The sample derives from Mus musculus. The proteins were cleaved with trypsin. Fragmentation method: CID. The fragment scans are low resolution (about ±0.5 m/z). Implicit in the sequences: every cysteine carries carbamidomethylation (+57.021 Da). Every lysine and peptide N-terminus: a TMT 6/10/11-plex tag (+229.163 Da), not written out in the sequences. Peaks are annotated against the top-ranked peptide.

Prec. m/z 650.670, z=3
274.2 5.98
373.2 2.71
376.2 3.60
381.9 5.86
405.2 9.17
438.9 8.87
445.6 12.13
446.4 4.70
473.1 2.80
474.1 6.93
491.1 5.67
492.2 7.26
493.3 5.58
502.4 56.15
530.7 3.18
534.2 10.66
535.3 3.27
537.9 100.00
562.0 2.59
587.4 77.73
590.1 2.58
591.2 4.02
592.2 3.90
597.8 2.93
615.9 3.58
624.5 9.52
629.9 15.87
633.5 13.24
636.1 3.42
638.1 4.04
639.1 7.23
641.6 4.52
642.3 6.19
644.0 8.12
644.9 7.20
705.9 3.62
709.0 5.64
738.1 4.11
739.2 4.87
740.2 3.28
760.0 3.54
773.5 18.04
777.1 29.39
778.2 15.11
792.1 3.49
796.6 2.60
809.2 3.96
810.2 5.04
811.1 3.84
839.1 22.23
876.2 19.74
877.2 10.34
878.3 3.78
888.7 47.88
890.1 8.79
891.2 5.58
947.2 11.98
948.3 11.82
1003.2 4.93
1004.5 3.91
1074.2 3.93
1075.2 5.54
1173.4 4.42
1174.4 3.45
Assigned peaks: 274.2 -> y2, 405.2 -> y3, 534.2 -> y4, 777.1 -> y6, 876.2 -> y7, 438.9 -> y7^2, 947.2 -> y8, 474.1 -> y8^2, 530.7 -> y9^2, 890.1 -> b5, 445.6 -> b5^2, 1003.2 -> b6, 502.4 -> b6^2, 1074.2 -> b7, 537.9 -> b7^2, 1173.4 -> b8, 587.4 -> b8^2, 773.5 -> b11^2, 839.1 -> b12^2, 888.7 -> b13^2, 535.3 -> y4 iso1, 778.2 -> y6 iso1, 877.2 -> y7 iso1, 891.2 -> b5 iso1, 1174.4 -> b8 iso1
Sequences that fit: {"FQQEQLAVQDEMVR": "99%"}
Mods: only the fixed ones | Formula: C81[13C]4H137N22[15N]O27S | Calculated mass: 1948.9880 Da | Matched intensity: 71% | Source protein: MICOS complex subunit Mic25 (Chchd6, Q91VN4) | Residues: 128-141 | Organism: Mus musculus | Measured neutral mass: 1948.988 Da | Residues whose order the peaks leave open: F1-Q5, Q9-D10